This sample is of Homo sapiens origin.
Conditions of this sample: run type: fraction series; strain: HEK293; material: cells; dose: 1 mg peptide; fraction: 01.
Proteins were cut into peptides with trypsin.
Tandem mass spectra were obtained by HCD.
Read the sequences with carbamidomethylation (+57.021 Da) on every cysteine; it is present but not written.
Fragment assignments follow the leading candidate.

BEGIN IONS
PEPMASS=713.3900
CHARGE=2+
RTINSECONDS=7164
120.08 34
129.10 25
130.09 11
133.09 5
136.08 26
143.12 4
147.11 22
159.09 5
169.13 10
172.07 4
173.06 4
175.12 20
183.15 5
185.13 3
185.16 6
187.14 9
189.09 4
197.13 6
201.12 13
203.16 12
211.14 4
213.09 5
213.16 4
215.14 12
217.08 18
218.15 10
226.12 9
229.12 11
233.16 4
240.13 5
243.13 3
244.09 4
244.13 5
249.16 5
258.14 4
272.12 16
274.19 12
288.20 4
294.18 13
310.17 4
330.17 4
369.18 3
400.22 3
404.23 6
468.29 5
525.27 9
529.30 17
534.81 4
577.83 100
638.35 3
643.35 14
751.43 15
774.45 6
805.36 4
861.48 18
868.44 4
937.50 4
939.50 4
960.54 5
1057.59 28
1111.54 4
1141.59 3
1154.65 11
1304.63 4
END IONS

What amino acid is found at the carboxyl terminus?
Lysine (K).

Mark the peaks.
147.11 [y1+ +K], 218.15 [y2+ +A], 404.23 [y3+ +W], 774.45 [y7+], 861.48 [y8+ +S], 960.54 [y9+ +V], 1057.59 [y10+ +P], 529.30 [y10++], 1154.65 [y11+ +P], 577.83 [y11++], 272.12 [b2+ +(+43.01)-DL], 369.18 [b3+ +P], 129.10 [y1-H2O+], 130.09 [y1-NH3+], 201.12 [y2-NH3+], 244.13 [a2+], 169.13 [int PV-CO], 183.15 [int LP-CO], 197.13 [int PV], 211.14 [int LP], 240.13 [int GSI-H2O], 258.14 [int GSI], 294.18 [int PPV], 525.27 [int PPVSGS], 159.09 [imm W]

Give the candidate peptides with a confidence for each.
(+43.01)-DLPPVSGSIIWAK (0.99)

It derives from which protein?
Cytoplasmic dynein 1 heavy chain 1 (DYNC1H1, Q14204), residues 640 to 652.

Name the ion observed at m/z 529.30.
The peak at m/z 529.30 is y10++: the last 10 residues (PVSGSIIWAK), charge 2+.

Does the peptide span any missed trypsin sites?
No missed sites.

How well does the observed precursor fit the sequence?
The m/z should be 713.3905 in theory, so the error is -0.6 ppm.